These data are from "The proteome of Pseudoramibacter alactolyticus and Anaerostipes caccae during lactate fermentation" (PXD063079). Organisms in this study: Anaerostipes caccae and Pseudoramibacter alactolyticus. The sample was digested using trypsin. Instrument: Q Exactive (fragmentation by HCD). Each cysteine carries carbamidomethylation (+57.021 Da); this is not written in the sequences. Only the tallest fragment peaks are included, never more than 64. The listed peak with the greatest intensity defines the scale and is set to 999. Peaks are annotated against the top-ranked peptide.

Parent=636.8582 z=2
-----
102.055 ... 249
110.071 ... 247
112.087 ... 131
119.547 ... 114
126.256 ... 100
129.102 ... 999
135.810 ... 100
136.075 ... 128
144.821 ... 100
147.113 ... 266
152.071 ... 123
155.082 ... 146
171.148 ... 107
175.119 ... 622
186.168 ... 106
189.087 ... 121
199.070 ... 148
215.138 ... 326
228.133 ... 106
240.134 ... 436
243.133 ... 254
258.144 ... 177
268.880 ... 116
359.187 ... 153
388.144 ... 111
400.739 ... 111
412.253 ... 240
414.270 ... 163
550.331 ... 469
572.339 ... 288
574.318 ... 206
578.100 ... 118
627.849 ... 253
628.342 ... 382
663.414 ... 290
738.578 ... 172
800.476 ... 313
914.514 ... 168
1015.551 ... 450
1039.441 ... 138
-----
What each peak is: a1 at 102.06 | immonium H at 110.07 | immonium R-NH3 at 112.09 | immonium Y at 136.08 | y1 at 175.12 | b2-H2O at 240.13 | b2 at 258.14 | b3 at 359.19 | y6++ at 400.74 | y4 at 550.33 | y9++ at 572.34 | p-H2O++ at 627.85 | p-NH3++ at 628.34 | y5 at 663.41 | y6 at 800.48 | y7 at 914.51 | y8 at 1015.55
Best match: EKTNHIYVLR
Estimated confidence: near certain
Modified residues: none
Source protein: Elongation factor G (fusA, E6MJ20)
Position in protein: 345-354
Organism: Pseudoramibacter alactolyticus
Stretches of unproven order: Y7-L9